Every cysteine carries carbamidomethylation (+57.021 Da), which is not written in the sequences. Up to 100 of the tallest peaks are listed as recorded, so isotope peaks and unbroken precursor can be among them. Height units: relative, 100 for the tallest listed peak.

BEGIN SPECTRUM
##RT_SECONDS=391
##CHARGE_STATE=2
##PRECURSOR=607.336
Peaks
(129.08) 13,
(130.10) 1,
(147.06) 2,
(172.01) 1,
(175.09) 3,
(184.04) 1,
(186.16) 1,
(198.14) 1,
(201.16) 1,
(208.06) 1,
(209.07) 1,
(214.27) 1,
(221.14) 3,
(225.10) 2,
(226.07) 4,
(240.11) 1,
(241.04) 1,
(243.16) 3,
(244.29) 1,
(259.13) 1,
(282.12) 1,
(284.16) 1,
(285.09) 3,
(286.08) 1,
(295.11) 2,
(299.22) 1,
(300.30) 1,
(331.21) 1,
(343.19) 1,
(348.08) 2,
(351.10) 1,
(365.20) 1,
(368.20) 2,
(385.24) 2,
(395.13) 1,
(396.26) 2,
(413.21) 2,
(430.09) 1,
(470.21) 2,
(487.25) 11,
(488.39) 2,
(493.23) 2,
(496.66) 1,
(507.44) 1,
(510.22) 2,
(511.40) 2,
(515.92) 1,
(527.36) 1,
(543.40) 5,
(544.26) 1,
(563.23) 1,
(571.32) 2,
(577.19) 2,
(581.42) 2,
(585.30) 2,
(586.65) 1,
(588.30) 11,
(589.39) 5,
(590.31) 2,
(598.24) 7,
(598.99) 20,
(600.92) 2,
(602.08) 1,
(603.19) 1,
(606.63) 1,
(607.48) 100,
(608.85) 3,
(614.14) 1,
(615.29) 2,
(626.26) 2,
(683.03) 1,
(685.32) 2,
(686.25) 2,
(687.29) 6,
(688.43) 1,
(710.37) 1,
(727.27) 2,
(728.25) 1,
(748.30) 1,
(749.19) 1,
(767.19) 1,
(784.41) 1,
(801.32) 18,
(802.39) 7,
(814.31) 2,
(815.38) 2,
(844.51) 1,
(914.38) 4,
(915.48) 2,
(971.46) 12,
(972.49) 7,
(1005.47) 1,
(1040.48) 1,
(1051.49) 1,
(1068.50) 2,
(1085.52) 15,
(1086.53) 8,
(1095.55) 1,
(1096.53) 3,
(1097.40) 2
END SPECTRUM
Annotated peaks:
mz,ion
175.09,y1
225.10,b2-H2O
226.07,b2-NH3
243.16,b2
282.12,b3-H2O
285.09,y2-H2O
385.24,a4
395.13,b4-H2O
396.26,b4-NH3
413.21,b4
470.21,y4-NH3
487.25,y4
488.39,y4 isotope
510.22,b5-NH3
527.36,b5
543.40,y10++
588.30,y5
589.39,y5 isotope
598.24,precursor-H2O++
626.26,b6
687.29,y6
688.43,y6 isotope
710.37,b7-NH3
727.27,b7
728.25,b7 isotope
784.41,y7-NH3
801.32,y7
802.39,y7 isotope
914.38,y8
915.48,y8 isotope
971.46,y9
972.49,y9 isotope
1068.50,y10-NH3
1085.52,y10
1086.53,y10 isotope
Best candidate: KNGINVTPSQR [confident]
Modified residues: none; Theoretical neutral mass: 1212.6575 Da; Intensity explained: 42%; Species: Homo sapiens; Measured neutral mass: 1212.657 Da; Order not fixed by the main ion series: P8-Q10

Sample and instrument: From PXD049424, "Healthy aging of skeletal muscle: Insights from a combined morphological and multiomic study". The origin of the sample is Homo sapiens. The sample: material: skeletal muscle biopsy; clinical group: healthy (no neuromuscular disorder); extract: whole tissue protein lysate, tryptic digest. Proteolysis: trypsin. Spectra were recorded on Orbitrap Fusion Lumos using HCD fragmentation. Fragment masses are of low resolution, good to about 0.5 m/z.